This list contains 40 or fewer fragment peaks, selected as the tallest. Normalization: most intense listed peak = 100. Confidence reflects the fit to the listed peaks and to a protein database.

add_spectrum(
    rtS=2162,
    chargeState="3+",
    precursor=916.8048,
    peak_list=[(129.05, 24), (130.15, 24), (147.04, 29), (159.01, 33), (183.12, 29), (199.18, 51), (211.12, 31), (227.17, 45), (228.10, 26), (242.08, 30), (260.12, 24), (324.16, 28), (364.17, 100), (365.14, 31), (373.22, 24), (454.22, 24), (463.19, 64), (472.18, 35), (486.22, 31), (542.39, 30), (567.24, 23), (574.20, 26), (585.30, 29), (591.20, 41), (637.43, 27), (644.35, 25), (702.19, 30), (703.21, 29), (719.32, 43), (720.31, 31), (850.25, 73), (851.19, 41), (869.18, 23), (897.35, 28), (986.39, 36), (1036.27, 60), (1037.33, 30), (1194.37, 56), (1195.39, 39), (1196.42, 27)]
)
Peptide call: LISTAVSGSVAPLLSSAGTWMQQVGC(+57.02)K, probability 99%
Molecular formula: C119H198N32O38S2
Precursor error: -2.2 ppm
Intensity explained: 71%
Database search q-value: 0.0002
Taxon: Drosophila melanogaster
Assigned peaks:
y1	147.04
y3	364.17
y4	463.19
y5	591.20
y6	719.32
y7	850.25
y8	1036.27
y10	1194.37
b2	227.17
b5	486.22
b6	585.30
b11	986.39
b12^2+	542.39
y1-18	129.05
y5-17	574.20
y6-17	702.19
b6-18	567.24
b10-18	897.35
a2	199.18
a7	644.35
immonium W	159.01
y3 isotope	365.14
y7 isotope	851.19
y8 isotope	1037.33
y10 isotope	1195.39

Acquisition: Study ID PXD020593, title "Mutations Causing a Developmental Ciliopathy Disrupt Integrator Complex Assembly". Organisms in this study: Drosophila melanogaster and Homo sapiens. Cleaved with trypsin. Acquisition instrument: Orbitrap Fusion. Fragments were measured at unit resolution, so match them within 0.5 m/z.